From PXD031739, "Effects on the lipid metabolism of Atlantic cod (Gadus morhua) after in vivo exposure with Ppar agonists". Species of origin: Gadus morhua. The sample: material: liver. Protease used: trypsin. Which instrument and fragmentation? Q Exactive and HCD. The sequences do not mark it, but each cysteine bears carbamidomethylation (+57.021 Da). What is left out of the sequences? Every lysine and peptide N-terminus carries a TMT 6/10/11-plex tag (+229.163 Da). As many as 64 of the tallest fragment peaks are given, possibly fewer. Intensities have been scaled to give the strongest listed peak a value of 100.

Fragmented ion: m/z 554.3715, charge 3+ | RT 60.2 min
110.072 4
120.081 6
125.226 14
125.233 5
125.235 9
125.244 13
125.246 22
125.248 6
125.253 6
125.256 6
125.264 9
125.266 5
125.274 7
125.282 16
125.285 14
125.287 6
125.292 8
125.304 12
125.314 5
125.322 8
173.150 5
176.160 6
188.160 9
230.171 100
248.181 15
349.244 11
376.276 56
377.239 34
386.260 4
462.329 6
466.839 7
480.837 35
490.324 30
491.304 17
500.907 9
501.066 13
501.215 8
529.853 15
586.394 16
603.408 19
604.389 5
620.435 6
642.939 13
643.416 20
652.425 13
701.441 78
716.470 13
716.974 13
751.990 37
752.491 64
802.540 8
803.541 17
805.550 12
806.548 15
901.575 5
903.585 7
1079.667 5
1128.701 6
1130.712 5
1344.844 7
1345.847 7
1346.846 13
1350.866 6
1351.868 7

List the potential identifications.
FIIKPIDK (prob. 0.99)

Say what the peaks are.
376.276 = y1 +K, 491.304 = y2 +D, 604.389 = y3 +I, 701.441 = y4 +P, 529.853 = y5^2 +K, 586.394 = y6^2 +I, 642.939 = y7^2 +I, 377.239 = b1 +F, 490.324 = b2 +I, 603.408 = b3 +I, 480.837 = b4^2 +K, 643.416 = b7^2 +PID, 349.244 = a1, 462.329 = a2, 120.081 = Imm-F, 230.171 = cleaved tag